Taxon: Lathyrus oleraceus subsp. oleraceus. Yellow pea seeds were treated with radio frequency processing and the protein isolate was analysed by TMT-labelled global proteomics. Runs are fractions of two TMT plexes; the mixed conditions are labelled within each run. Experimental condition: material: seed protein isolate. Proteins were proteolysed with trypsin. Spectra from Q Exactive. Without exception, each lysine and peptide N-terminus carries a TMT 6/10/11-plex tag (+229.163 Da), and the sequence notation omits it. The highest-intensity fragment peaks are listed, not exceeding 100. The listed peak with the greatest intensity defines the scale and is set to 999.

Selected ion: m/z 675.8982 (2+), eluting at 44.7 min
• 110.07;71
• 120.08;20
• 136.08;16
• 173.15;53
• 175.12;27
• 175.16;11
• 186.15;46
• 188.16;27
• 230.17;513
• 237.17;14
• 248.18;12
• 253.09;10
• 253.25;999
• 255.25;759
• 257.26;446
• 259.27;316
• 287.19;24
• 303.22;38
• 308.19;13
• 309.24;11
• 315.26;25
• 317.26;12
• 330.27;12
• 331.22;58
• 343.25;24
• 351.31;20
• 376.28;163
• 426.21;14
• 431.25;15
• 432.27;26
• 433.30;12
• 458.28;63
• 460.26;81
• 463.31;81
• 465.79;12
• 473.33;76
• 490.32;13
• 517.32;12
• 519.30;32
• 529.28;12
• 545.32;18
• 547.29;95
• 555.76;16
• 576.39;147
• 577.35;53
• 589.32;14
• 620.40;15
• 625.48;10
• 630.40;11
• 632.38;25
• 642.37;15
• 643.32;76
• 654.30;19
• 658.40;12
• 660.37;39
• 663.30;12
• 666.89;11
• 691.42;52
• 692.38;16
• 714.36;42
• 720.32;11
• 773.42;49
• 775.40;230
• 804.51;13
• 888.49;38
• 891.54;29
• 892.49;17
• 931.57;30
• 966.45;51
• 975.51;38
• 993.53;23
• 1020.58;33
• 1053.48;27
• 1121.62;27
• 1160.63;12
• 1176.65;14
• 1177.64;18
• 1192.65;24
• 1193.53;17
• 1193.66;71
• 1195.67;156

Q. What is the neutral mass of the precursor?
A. 1349.782 Da, the result of (m/z minus 1.00728) times 2.

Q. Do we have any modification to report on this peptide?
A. No modification to report.

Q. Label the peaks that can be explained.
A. cleaved tag at 230.17; a1 at 303.22; b1 at 331.22; y1 at 376.28; a2 at 432.27; b2 at 460.26; y2 at 463.31; a3 at 519.30; b3-H2O at 529.28; b3 at 547.29; y3 at 576.39; a4 at 632.38; b4-H2O at 642.37; b4 at 660.37; prec-H2O++ at 666.89; y4 at 691.42; b5 at 775.40; y5 at 804.51; b6 at 888.49; y6 at 891.54; b7 at 975.51; y7 at 1020.58

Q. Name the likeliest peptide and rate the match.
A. TESIDLSK (almost certain)